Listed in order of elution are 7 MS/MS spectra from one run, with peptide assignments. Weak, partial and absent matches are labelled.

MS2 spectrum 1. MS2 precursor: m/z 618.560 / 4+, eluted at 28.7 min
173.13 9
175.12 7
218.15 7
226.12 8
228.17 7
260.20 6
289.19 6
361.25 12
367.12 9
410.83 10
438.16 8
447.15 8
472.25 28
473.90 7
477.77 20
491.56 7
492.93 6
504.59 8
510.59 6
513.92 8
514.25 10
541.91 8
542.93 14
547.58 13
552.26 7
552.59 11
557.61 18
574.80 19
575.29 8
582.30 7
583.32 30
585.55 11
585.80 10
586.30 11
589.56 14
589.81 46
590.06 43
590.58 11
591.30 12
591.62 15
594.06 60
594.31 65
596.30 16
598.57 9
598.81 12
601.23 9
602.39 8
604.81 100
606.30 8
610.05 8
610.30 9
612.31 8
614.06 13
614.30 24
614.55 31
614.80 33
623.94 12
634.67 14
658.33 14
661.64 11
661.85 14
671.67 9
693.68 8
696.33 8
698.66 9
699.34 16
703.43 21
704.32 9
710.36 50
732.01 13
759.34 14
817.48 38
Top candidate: LRSDSHSRSLS(+79.97)PNHNTLQTLK
Estimated probability: 55%
Other contenders: LRSDSHSRS(+79.97)LSPNHNTLQTLK, 15%; LRSDSHS(+79.97)RSLSPNHNTLQTLK, 15%; LRSDS(+79.97)HSRSLSPNHNTLQTLK, 10%
The doubt is over which residue is modified.
Protein: E3 ubiquitin-protein ligase MYCBP2 (Mycbp2, Q7TPH6)
Peak identities (best match): 604.81 (b11-H3PO4++); 594.31 (parent-H3PO4++++ 13C); 594.06 (parent-H3PO4++++); 710.36 (b13-H3PO4++); 817.48 (y7); 614.80 (parent-NH3++++ 13C2); 614.55 (parent-NH3++++ 13C); 583.32 (y10++); 472.25 (b4); 614.30 (parent-NH3++++); 703.43 (y6); 477.77 (y8++); 574.80 (y10-NH3++); 759.34 (b13++); 614.06 (parent-H2O++++); 623.94 (b16+++); 361.25 (y3); 661.64 (b17+++); 704.32 (b18+++); 602.39 (y5); 260.20 (y2)

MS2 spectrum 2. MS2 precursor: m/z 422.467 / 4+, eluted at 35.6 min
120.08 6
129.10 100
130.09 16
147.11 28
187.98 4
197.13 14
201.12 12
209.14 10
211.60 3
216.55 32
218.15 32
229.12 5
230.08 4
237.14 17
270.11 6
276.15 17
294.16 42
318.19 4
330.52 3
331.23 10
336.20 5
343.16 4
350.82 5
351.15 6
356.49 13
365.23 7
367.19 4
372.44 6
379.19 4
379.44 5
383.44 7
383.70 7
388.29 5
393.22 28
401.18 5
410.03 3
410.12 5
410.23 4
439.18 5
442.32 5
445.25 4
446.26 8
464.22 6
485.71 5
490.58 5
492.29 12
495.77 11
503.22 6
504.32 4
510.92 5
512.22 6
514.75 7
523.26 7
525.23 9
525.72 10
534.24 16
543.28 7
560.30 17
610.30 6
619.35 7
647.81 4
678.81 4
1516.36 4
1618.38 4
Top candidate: KGPEDTAQLAHAVLAK, carrying a calcium ion in place of two protons (+37.947 Da) at an undetermined site
Estimated probability: 40%
Peak identities: 129.10 (y1-H2O); 218.15 (y2); 147.11 (y1); 130.09 (y1-NH3); 201.12 (y2-NH3); 331.23 (y3); 525.23 (b10++); 619.35 (y12++); 490.58 (b14+++); 678.81 (b13++)

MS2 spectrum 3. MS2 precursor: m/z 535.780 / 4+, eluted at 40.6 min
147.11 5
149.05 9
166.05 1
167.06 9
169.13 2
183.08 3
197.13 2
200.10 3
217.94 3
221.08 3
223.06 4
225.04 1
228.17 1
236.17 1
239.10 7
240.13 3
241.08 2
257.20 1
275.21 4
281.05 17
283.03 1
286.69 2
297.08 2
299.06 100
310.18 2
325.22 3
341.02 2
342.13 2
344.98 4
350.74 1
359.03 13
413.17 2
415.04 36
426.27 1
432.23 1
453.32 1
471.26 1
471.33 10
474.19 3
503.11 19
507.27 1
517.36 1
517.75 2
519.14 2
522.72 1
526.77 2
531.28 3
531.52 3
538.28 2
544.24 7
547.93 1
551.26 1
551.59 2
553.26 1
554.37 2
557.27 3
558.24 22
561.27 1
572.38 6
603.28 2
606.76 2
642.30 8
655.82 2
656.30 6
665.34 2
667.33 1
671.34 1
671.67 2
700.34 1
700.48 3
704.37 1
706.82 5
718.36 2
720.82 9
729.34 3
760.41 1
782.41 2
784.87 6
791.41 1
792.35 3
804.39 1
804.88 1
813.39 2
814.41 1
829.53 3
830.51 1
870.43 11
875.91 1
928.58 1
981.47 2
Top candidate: S(+79.97)ETAPAAPAAPAPVEKTPVKK
Estimated probability: 20%
Other contenders: SET(+79.97)APAAPAAPAPVEKTPVKK, 10%
The doubt is over which residue is modified.
Peak identities (best match): 471.33 (y4); 784.87 (b16++); 572.38 (y5); 147.11 (y1); 275.21 (y2); 531.52 (parent-NH3++++); 700.48 (y6); 531.28 (parent-H2O++++); 665.34 (b20+++); 286.69 (y5++); 554.37 (y5-H2O); 236.17 (y4++); 257.20 (y2-H2O); 453.32 (y4-H2O); 928.58 (y8); 350.74 (y6++)

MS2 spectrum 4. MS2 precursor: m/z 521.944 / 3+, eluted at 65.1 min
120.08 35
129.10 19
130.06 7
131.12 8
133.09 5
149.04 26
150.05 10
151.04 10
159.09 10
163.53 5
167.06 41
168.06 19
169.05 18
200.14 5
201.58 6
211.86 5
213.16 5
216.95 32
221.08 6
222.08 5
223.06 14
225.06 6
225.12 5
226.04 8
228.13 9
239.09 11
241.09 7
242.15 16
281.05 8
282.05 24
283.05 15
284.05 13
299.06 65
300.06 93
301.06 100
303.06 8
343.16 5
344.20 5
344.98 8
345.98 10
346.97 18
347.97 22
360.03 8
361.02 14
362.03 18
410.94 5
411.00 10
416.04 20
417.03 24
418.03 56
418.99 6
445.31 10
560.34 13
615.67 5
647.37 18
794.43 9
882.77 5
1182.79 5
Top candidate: IQVQDWFSN(+0.98)GIKK
Estimated probability: 85%
Modifications: deamidation on N9
Monoisotopic mass: 1562.8093 Da
Share of listed intensity explained: 14%
Protein: E3 ubiquitin-protein ligase MYCBP2 (Mycbp2, Q7TPH6)
Peak identities: 120.08 (imm F); 129.10 (y1-H2O); 647.37 (y6); 242.15 (b2); 560.34 (y5); 159.09 (imm W); 445.31 (y4); 794.43 (y7); 225.12 (b2-NH3)

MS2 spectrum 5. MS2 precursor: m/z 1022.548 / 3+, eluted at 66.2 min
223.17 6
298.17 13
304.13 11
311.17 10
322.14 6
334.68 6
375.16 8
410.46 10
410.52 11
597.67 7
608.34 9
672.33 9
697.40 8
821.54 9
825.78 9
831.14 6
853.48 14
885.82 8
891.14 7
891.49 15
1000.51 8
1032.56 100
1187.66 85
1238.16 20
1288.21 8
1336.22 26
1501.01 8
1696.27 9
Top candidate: FSSAPVTPNVPSSSPAPNIQTGRPLVLSSR as its M+2 isotope
Estimated probability: 60%
Peak identities: 1032.56 (y20++); 1187.66 (y23++); 1336.22 (y26++); 1238.16 (y24++); 853.48 (y16++); 298.17 (int PVT); 304.13 (b3-H2O); 311.17 (int PNV); 672.33 (b7-H2O); 608.34 (int PVTPNV); 375.16 (b4-H2O); 1000.51 (b10); 322.14 (b3)

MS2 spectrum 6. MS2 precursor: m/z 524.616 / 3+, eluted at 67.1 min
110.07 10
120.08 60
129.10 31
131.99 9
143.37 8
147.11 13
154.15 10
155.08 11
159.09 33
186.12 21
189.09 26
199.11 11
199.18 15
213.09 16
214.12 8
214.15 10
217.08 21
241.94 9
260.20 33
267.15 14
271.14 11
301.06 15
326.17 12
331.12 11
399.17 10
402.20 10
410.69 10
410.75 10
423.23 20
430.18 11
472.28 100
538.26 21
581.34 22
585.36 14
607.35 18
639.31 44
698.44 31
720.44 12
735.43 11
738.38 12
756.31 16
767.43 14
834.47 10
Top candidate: SENVENTVIIPDIK as its M+1 isotope
Estimated probability: 99%
Modifications: none
Monoisotopic mass: 1569.8250 Da
Share of listed intensity explained: 38%
Protein: E3 ubiquitin-protein ligase MYCBP2 (Mycbp2, Q7TPH6)
Peak identities: 472.28 (y4); 260.20 (y2); 129.10 (y1-H2O); 698.44 (y6); 189.09 (a2); 217.08 (b2); 756.31 (b7-H2O); 585.36 (y5); 147.11 (y1); 326.17 (int IPD); 331.12 (b3)

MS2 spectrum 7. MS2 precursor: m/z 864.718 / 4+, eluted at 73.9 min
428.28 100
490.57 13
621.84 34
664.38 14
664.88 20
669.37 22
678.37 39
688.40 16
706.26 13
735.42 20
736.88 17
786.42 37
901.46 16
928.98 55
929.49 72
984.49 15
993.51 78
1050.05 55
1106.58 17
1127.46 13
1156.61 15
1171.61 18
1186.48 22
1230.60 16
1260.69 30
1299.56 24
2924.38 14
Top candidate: SIGVRIKEETEIIEGEVVEIQIDRPATGTGSK as its M+2 isotope
Estimated probability: 60%
Peak identities: 993.51 (y19++); 1050.05 (y20++); 928.98 (y18++); 678.37 (b12++); 786.42 (y15++); 621.84 (b11++); 669.37 (b12-H2O++); 1106.58 (y21++); 736.88 (y14++); 984.49 (y19-H2O++)

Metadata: Species of origin: Mus musculus. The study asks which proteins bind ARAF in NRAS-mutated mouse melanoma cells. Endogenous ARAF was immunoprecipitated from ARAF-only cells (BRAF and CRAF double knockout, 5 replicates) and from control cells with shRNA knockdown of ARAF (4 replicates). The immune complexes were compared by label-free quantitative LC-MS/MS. Sample details: strain: NRAS-mutated mouse melanoma cells; material: cultured melanoma cells; medium: HAM F-12 with 10% fetal bovine serum; extract: anti-ARAF immunoprecipitation, on-bead tryptic digest. Cleavage enzyme: trypsin. Acquisition details: instrument Q Exactive HF-X, fragmentation HCD.